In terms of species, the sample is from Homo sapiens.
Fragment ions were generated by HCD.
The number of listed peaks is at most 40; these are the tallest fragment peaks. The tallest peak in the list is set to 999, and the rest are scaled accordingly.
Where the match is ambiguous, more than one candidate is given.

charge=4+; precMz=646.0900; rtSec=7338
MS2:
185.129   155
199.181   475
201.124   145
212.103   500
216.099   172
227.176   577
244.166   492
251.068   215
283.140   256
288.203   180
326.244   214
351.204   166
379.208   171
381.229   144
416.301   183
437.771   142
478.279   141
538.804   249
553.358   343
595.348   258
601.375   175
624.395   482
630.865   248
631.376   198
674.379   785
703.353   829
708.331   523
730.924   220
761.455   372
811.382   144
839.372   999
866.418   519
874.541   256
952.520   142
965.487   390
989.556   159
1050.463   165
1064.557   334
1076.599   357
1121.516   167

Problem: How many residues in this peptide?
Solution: 24 residues long.

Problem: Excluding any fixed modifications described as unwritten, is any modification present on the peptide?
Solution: Negative.

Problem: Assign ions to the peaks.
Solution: 288.203 (y2 +LR); 416.301 (y3 +K); 553.358 (y4 +H); 624.395 (y5 +A); 761.455 (y6 +H); 381.229 (y6²⁺); 874.541 (y7 +L); 437.771 (y7²⁺); 989.556 (y8 +D); 1076.599 (y9 +S); 538.804 (y9²⁺); 595.348 (y10²⁺ +L); 630.865 (y11²⁺ +A); 674.379 (y12²⁺ +S); 730.924 (y13²⁺ +L); 379.208 (b4); 478.279 (b5 +V); 708.331 (b7 +DD); 839.372 (b8 +M); 1050.463 (b10 +PN); 1121.516 (b11 +A); 811.382 (a8); 185.129 (int. AL); 201.124 (int. LS); 212.103 (int. PN); 283.140 (int. PNA)

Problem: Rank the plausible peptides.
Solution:
* AVAHVDDMPNALSALSDLHAHKLR | 0.99